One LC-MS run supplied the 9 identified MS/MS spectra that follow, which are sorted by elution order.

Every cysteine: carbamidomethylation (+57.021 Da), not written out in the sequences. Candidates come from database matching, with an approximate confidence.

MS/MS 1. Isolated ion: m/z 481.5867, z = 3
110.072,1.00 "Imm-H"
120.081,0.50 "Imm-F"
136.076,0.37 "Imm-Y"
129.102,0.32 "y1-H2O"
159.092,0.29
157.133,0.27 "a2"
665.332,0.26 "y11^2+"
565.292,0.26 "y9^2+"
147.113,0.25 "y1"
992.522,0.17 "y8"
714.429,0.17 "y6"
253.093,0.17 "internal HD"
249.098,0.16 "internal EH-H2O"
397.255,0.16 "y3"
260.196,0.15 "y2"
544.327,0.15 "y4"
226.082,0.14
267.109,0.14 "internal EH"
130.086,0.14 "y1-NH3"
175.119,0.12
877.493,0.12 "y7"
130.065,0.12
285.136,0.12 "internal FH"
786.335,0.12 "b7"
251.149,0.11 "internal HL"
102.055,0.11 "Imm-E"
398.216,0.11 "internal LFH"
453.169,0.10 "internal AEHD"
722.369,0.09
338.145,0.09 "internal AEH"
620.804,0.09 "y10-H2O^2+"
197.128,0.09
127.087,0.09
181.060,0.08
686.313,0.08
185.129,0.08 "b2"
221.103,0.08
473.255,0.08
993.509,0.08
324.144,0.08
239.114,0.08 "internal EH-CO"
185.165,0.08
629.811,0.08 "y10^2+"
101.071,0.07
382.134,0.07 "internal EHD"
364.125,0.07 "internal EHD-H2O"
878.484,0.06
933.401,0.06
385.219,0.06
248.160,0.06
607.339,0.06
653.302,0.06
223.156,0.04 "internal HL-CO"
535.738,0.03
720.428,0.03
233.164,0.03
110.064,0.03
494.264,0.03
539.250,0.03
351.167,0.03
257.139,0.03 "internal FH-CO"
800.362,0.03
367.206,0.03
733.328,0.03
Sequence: LAEHDYGLFHLK (99%)
Modifications: none
Mass error: +2.0 ppm
Bond coverage: 11 of 11
Source protein: Protein virilizer homolog (VIRMA, Q69YN4)
Position in protein: 1354-1365

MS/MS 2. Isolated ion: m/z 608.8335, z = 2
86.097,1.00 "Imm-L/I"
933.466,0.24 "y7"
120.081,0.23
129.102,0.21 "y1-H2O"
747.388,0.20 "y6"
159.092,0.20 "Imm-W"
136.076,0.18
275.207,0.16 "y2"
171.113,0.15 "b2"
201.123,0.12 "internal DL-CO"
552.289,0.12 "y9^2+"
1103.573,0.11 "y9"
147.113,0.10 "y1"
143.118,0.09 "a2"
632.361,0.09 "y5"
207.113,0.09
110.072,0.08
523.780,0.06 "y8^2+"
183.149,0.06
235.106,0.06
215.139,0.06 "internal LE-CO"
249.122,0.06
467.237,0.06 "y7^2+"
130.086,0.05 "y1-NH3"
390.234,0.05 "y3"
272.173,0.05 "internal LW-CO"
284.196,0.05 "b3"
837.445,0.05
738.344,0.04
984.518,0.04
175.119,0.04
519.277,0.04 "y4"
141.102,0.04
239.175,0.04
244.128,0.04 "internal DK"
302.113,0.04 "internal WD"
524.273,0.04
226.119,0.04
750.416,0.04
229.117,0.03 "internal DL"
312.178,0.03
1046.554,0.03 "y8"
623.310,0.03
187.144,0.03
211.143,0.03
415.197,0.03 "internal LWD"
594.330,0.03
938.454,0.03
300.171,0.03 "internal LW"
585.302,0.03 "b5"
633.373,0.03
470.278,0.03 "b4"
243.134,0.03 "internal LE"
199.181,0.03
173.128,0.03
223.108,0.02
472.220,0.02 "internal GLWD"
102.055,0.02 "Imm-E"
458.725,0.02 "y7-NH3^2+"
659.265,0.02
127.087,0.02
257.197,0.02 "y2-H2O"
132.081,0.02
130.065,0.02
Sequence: IGLWDLEDKK (99%)
Modifications: none
Mass error: +2.1 ppm
Bond coverage: 9 of 9
Source protein: WD repeat-containing protein 36 (WDR36, Q8NI36)
Position in protein: 258-267

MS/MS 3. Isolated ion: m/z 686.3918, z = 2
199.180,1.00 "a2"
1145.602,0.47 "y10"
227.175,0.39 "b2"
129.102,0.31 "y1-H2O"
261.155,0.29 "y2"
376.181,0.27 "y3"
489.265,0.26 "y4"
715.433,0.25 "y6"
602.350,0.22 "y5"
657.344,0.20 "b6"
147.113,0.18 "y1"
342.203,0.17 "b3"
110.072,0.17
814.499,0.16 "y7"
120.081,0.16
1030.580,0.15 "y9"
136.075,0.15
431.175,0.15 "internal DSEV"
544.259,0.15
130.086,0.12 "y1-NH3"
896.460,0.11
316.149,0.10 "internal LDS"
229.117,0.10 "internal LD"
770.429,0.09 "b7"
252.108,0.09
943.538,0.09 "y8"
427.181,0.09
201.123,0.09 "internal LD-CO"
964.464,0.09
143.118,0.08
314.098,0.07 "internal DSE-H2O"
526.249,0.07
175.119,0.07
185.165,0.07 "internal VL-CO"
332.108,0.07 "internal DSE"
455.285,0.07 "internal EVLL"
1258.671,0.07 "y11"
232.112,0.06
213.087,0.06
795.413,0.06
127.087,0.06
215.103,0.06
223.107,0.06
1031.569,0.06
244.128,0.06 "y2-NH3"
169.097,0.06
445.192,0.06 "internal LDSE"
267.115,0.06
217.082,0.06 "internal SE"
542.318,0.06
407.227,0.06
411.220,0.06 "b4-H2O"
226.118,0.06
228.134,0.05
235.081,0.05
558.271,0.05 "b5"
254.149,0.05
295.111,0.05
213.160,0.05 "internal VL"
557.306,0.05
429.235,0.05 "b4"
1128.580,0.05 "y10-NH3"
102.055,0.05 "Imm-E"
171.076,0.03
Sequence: ILDSEVLLIDNK (99%)
Modifications: none
Mass error: +2.4 ppm
Bond coverage: 11 of 11
Source protein: DNA ligase 3 (LIG3, P49916)
Position in protein: 556-567

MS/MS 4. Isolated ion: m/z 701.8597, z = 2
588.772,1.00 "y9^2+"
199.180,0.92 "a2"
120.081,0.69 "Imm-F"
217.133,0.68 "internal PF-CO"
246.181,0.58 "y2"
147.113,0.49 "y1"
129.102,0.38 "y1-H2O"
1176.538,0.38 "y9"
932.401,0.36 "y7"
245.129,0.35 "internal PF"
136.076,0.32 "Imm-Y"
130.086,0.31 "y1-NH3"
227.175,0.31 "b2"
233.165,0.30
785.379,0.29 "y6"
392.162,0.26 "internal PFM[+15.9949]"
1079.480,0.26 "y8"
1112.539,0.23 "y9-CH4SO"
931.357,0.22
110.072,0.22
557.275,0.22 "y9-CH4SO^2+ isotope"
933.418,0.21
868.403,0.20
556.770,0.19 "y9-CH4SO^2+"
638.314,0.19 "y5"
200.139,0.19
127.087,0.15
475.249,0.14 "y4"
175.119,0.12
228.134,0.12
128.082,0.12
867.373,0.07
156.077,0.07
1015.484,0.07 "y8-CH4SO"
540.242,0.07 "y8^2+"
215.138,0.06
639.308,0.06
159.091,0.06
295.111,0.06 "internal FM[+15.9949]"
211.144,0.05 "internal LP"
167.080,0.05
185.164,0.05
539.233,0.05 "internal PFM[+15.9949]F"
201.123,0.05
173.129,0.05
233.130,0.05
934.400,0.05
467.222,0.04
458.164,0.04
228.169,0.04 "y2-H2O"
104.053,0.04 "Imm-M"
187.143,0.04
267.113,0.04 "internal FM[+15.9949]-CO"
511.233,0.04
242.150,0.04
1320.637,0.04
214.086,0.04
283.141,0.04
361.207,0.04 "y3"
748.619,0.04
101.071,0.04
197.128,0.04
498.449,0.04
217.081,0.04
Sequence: ILPFM[+15.9949]FYNDVK (99%)
Modifications: oxidation on M5
Mass error: +3.3 ppm
Bond coverage: 9 of 10
Source protein: Structural maintenance of chromosomes flexible hinge domain-containing protein 1 (SMCHD1, A6NHR9)
Position in protein: 1608-1618

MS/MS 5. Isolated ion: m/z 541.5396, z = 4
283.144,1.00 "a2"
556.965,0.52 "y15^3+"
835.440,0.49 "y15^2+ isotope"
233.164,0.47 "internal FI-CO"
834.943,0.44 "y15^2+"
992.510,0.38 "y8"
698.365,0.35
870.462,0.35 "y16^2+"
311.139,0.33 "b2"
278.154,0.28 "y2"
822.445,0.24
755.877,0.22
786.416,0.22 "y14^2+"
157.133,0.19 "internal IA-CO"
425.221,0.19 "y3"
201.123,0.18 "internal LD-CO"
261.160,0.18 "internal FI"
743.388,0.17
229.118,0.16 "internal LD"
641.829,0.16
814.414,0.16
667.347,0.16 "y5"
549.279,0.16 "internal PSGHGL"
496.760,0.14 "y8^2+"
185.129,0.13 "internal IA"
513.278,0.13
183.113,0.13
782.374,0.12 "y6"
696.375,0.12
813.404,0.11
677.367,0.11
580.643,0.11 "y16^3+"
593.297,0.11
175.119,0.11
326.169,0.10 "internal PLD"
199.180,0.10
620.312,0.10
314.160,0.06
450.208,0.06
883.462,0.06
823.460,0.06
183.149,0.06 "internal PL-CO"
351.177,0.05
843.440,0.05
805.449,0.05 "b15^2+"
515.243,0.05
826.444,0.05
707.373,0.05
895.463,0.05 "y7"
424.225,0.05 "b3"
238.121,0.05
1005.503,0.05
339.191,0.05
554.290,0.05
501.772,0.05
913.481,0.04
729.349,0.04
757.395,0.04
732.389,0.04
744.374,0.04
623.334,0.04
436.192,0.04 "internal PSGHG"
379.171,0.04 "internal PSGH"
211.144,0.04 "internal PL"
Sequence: YFIAPSGHGLKPLDIEFMK (99%)
Modifications: none
Mass error: +2.7 ppm
Bond coverage: 11 of 18
Source protein: Septin-7 (SEPTIN7, Q16181)
Position in protein: 163-181

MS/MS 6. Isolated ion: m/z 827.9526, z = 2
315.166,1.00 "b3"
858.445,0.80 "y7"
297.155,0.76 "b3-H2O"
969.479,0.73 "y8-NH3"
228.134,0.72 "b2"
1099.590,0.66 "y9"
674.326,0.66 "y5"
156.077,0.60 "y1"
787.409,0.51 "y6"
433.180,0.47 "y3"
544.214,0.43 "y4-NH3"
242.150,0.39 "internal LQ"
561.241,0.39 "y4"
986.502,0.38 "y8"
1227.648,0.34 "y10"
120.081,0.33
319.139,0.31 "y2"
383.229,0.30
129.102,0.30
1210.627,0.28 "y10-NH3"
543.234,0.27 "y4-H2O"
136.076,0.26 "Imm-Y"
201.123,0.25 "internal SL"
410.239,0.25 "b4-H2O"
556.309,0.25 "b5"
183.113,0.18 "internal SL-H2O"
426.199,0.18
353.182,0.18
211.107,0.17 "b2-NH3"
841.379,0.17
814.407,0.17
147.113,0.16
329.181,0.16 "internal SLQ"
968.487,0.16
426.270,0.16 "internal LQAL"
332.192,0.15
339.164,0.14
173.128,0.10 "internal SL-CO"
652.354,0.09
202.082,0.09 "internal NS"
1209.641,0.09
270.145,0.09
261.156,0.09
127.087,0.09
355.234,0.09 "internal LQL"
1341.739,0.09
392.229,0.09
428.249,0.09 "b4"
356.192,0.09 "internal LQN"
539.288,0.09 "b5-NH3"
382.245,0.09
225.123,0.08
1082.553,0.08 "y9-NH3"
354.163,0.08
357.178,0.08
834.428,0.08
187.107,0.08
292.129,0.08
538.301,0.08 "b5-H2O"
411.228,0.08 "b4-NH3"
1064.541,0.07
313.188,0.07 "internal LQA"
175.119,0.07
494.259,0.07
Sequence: LNSLQLQALLQNYH (99%)
Modifications: none
Mass error: +4.1 ppm
Bond coverage: 12 of 13
Source protein: Afadin (AFDN, P55196)
Position in protein: 873-886

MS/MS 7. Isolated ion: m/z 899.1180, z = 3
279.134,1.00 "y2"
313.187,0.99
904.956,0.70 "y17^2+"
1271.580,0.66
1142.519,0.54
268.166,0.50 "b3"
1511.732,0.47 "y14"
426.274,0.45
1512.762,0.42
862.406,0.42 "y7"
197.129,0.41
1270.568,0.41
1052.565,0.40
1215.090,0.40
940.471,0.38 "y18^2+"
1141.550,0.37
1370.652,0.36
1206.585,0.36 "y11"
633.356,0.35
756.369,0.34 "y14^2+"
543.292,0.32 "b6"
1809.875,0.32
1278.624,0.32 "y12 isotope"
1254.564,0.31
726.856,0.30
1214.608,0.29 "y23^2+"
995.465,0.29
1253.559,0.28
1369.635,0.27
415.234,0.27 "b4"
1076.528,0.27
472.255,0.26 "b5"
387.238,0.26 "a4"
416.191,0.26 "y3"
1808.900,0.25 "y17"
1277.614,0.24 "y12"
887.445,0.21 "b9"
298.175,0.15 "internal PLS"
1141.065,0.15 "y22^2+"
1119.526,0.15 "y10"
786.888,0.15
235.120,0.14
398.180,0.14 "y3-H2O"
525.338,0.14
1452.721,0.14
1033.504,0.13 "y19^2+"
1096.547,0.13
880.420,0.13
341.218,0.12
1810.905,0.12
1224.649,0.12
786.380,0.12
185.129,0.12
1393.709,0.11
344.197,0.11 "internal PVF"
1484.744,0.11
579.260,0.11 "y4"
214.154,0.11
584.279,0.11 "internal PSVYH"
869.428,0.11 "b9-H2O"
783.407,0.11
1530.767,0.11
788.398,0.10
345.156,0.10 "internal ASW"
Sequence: APVFGASWAPLSPHASGSLPSVYHPY (99%)
Modifications: none
Mass error: +3.4 ppm
Bond coverage: 15 of 25
Source protein: Homeobox protein Hox-B9 (HOXB9, P17482)
Position in protein: 56-81

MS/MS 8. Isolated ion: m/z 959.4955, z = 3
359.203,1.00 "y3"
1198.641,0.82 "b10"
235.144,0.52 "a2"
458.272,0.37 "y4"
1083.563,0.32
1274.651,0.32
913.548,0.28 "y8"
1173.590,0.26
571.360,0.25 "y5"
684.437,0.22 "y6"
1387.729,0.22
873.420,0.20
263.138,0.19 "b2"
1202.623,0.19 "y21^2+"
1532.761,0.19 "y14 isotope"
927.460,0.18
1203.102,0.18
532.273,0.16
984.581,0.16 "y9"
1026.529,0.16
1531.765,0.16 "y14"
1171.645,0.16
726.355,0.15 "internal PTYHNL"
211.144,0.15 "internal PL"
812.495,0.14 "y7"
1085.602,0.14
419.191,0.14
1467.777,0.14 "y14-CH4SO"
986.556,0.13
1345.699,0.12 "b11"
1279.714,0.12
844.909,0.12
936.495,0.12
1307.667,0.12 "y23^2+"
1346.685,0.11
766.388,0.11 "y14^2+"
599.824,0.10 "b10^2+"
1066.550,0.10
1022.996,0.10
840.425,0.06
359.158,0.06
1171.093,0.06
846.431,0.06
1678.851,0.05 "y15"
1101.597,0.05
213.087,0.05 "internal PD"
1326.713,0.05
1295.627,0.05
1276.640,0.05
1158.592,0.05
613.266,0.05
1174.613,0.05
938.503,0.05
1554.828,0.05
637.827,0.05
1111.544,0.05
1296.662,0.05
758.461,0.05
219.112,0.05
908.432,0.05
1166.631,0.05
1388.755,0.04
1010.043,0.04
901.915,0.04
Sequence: YVPLPTYHNLFPDSM[+15.9949]TATQLLVPSR (90%)
Modifications: oxidation on M15
Mass error: +2.4 ppm
Bond coverage: 11 of 24
Source protein: RNA-binding protein 39 (RBM39, Q14498)
Position in protein: 505-529

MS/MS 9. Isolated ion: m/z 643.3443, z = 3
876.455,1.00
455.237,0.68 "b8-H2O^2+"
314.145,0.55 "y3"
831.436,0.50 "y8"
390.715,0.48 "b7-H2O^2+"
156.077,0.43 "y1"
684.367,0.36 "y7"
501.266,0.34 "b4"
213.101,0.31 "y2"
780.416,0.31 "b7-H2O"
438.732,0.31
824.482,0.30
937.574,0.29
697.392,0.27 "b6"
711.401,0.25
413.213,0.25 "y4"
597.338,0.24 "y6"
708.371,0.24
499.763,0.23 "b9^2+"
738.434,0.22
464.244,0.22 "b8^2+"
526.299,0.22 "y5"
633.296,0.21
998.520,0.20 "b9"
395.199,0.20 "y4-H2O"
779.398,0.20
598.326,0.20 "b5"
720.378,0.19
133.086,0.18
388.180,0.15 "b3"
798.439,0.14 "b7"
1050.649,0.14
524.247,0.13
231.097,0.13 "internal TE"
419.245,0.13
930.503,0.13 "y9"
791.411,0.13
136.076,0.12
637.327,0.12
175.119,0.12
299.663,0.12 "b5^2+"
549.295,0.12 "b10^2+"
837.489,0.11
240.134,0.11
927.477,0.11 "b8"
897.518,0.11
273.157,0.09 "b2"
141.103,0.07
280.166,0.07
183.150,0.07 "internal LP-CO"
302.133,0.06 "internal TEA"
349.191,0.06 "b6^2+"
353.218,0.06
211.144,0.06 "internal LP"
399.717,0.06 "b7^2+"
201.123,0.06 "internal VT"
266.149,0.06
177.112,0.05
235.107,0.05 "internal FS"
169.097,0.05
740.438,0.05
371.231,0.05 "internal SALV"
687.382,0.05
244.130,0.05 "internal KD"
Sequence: [+43.0058]-TKDLPVTEAVFSALVTGH (99%)
Modifications: carbamylation on the N-terminus
Mass error: +3.1 ppm
Bond coverage: 16 of 17
Source protein: Leucine-rich PPR motif-containing protein, mitochondrial (LRPPRC, P42704)
Position in protein: 225-242

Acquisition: The sample derives from Homo sapiens. Nuclear extracts pulled down with allele-specific DNA baits, dimethyl labelled or label-free, digested; nanoLC-MS/MS on Q Exactive. Nuclear proteome by FASP and strong anion exchange fractionation, 4 h gradient. Conditions of this sample: strain: LoVo. The fragments were produced by HCD.